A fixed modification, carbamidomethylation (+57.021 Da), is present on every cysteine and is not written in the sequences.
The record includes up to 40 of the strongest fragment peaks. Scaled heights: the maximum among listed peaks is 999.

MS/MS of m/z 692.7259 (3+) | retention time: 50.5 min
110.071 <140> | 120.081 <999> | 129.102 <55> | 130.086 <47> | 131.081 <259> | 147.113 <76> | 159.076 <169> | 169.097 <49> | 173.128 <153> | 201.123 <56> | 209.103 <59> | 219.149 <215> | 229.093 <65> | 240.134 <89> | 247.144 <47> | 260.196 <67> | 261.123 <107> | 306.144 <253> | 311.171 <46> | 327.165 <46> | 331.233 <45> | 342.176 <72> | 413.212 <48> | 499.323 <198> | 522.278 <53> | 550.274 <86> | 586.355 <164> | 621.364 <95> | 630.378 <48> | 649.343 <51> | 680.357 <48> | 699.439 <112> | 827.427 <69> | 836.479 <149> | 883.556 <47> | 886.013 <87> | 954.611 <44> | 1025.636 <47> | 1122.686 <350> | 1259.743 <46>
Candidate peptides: {"SAFVNNLAHPAAAIISPAALK": "99%"}
PTMs: none
Calculated mass: 2075.1528 Da
Intensity explained: 90%
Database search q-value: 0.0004
Measured neutral mass: 2075.156 Da
Specificity: one end was not made by the enzyme
Annotation: 120.081 (imm F), 1122.686 (y12), 131.081 (a2), 306.144 (b3), 219.149 (int(FV-CO)), 499.323 (y5), 159.076 (b2), 586.355 (y6), 173.128 (int(IS-CO)), 836.479 (y17++), 110.071 (imm H), 699.439 (y7), 240.134 (int(PAA)), 886.013 (y18++), 147.113 (y1), 342.176 (int(NNL)), 260.196 (y2), 229.093 (int(NN)), 209.103 (int(AH)), 201.123 (int(IS)), 129.102 (y1-H2O), 169.097 (int(PA)), 413.212 (int(NNLA)), 680.357 (b14-H2O++), 630.378 (y13++), 130.086 (y1-NH3), 1025.636 (y11), 247.144 (int(FV)), 883.556 (y9), 311.171 (int(PAAA)), 327.165 (int(SPAA)), 1259.743 (y13), 331.233 (y3)

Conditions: Proteins were cut into peptides with trypsin. Run on Q Exactive, fragmented with HCD.